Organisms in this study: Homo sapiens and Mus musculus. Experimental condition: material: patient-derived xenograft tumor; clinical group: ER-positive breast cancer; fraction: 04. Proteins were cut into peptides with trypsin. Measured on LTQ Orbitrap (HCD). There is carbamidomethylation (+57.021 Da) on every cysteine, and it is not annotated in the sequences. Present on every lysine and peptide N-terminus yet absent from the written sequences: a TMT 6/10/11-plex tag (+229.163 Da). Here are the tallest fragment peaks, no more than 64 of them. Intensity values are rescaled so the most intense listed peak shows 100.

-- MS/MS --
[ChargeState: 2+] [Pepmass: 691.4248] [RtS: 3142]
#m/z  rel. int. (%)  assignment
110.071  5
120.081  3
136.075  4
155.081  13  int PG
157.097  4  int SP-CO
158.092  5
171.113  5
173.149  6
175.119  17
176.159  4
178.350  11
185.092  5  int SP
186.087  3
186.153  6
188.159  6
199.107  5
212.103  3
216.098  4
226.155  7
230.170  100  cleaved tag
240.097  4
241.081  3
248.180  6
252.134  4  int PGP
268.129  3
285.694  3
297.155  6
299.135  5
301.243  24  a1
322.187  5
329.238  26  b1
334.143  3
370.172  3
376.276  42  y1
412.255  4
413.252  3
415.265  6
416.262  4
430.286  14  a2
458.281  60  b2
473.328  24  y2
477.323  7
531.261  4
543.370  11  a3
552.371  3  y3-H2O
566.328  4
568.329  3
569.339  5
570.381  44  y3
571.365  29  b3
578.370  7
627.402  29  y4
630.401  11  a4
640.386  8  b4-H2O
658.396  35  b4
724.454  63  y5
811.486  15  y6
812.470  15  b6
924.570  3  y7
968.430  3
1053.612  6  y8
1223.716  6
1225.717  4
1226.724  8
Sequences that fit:
1. VELSPGPPK | 90%
Modified residues: only the fixed ones
Formula: C58[13C]8H110N12[15N]2O17
Monoisotopic mass: 1380.8382 Da
Precursor mass error: -2.3 ppm
Neutral mass: 1380.835 Da